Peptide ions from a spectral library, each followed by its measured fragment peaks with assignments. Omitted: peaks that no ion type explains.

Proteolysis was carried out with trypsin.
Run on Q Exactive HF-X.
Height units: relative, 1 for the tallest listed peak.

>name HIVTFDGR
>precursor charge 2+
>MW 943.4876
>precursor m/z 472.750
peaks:
110.071 1.00 = Imm-H
112.087 0.04 = Imm-R-NH3
120.081 0.09 = Imm-F
157.108 0.03 = y1-H2O
158.092 0.05 = y1-NH3
173.128 0.03 = internal VT-CO
175.119 0.10 = y1
183.113 0.03 = internal VT-H2O
201.123 0.04 = internal VT
223.155 0.73 = a2
232.140 0.47 = y2
251.150 0.32 = b2
332.208 0.11 = b3-H2O
350.218 0.04 = b3
477.209 0.03 = y4-NH3
494.235 0.03 = y4
595.283 0.13 = y5
676.343 0.03 = y6-H2O
694.351 0.75 = y6
807.435 0.27 = y7
//
Certainty: confident

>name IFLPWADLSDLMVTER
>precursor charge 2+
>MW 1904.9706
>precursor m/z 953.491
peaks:
120.081 0.37 = Imm-F
159.092 0.15 = Imm-W
175.119 0.20 = y1
183.149 0.10 = internal LP-CO
211.144 0.09 = internal LP
233.165 0.63 = a2
256.144 0.39 = internal PW-CO
261.159 0.84 = b2
284.139 0.48 = internal PW
355.176 0.23 = internal PWA
373.150 0.06 = internal WAD
405.208 0.13 = y3
470.203 0.26 = internal PWAD
471.296 0.05 = b4
504.277 0.10 = y4
583.288 0.09 = internal PWADL
635.314 0.10 = y5
748.401 0.31 = y6
766.874 0.33 = y13++
823.418 0.08 = y14++
863.427 0.18 = y7
950.460 0.56 = y8
1063.543 0.45 = y9
1178.570 0.63 = y10
1249.608 1.00 = y11
1435.686 0.42 = y12
1532.739 0.86 = y13
1645.821 0.05 = y14
//
Certainty: confident

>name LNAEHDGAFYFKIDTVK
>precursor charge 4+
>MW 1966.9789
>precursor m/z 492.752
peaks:
102.055 0.09 = Imm-E
110.072 0.35 = Imm-H
120.081 0.99 = Imm-F
129.102 1.00 = y1-H2O
130.086 0.41 = y1-NH3
136.076 0.88 = Imm-Y
147.113 0.57 = y1
158.092 0.19 = internal NA-CO
173.128 0.10 = internal TV-CO
183.113 0.18 = internal TV-H2O
186.087 0.07 = internal NA
200.139 0.06 = a2
201.123 0.10 = internal TV
211.108 0.08 = b2-NH3
228.134 0.08 = b2
244.092 0.07 = internal DGA
246.181 0.08 = y2
253.092 0.12 = internal HD
267.109 0.08 = internal EH
276.170 0.07 = internal FK
283.144 0.08 = b5++
315.130 0.06 = internal NAE
347.228 0.17 = y3
462.255 0.12 = y4
514.266 0.16 = y13+++
557.328 0.06 = y5-H2O
575.340 0.27 = y5
618.974 0.06 = y16+++
702.363 0.11 = y12++
703.436 0.23 = y6
770.892 0.07 = y13++
771.392 0.11 = y13++ isotope
850.504 0.19 = y7
1013.560 0.09 = y8
//
Certainty: confident

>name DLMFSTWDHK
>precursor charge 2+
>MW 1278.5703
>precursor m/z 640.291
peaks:
104.053 0.48 = Imm-M
110.071 0.35 = Imm-H
120.081 0.89 = Imm-F
129.102 0.75 = y1-H2O
130.086 0.23 = y1-NH3
147.113 0.28 = y1
159.091 0.10 = Imm-W
201.123 1.00 = a2
229.118 0.62 = b2
253.092 0.06 = internal DH
266.160 0.12 = y2-H2O
284.172 0.28 = y2
360.158 0.11 = b3
399.196 0.09 = y3
585.277 0.09 = y4
686.325 0.09 = y5
755.344 0.07 = y6-H2O
773.355 0.36 = y6
902.416 0.08 = y7-H2O
920.426 0.42 = y7
1033.457 0.09 = y8-H2O
1051.465 0.24 = y8
//
Certainty: confident